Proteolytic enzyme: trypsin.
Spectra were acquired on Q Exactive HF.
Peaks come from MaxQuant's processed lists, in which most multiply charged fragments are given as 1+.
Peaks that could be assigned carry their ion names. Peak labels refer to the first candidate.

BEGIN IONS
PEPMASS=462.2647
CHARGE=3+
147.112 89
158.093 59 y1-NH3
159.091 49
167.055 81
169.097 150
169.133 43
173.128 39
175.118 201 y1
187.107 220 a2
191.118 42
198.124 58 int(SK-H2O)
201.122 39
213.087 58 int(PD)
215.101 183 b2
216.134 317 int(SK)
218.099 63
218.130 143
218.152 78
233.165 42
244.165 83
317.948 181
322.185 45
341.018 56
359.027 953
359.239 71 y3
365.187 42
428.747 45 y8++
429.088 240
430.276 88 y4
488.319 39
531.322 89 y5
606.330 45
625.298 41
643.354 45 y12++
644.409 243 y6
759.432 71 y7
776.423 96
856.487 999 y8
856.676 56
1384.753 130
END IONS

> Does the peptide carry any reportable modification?
Negative.

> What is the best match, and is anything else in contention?
* VDVSKPDLTAALR (99%)

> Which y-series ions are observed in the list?
y1, y3, y4, y5, y6, y7, y8 and y12.